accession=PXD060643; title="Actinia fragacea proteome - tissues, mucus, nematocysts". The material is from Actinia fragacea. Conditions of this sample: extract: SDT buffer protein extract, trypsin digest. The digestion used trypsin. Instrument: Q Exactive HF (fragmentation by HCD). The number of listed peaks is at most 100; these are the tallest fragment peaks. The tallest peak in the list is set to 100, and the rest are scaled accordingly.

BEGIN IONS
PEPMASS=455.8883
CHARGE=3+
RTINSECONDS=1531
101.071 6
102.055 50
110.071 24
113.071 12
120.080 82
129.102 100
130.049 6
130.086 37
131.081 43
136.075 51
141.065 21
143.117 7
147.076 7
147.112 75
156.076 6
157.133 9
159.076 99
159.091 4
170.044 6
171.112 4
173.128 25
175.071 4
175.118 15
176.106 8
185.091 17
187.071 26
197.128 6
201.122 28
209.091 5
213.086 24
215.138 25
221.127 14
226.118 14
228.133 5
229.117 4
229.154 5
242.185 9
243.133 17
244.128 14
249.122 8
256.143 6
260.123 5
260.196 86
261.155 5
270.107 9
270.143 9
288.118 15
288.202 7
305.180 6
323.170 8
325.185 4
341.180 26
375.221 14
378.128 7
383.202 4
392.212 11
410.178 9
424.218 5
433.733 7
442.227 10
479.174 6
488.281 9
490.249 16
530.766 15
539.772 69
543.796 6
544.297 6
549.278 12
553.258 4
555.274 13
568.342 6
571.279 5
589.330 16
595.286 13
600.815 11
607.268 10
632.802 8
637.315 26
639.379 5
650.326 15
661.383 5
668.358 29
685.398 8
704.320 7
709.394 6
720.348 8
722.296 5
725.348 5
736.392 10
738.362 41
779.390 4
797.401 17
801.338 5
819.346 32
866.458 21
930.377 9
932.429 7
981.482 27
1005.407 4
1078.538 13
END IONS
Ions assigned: y1 (147.112); y2 (260.196); y3 (375.221); y4 (490.249); y5 (637.315); y6 (738.362); y7 (866.458); y7^2 (433.733); y8 (981.482); y9 (1078.538); y9^2 (539.772); y11^2 (632.802); b2 (159.076); b3 (288.118); y1-18 (129.102); y1-17 (130.086); y2-18 (242.185); y6-18 (720.348); y9-18^2 (530.766); y10-18^2 (595.286); b2-18 (141.065); b3-18 (270.107); a2 (131.081); a3 (260.123); internal PD-28 (185.091); internal GE (187.071); internal DL-28 (201.122); internal PD (213.086); internal TF-28 (221.127); internal DL (229.117); internal DK (244.128); internal TF (249.122); internal PDK (341.180); internal FDD (378.128); internal PDKT (442.227); internal TFDD (479.174); internal PDKTFD (704.320); imm E (102.055); imm F (120.080)
Top candidate: TGEPDKTFDDLK
Estimated confidence: 99%
Error: -2.1 ppm; Matched intensity: 64%; Protein match: Actin-depolymerizing factor 3-like (LOC116290673, A0A6P8HLX2); Residues: 44-55; Observed mass: 1364.643 Da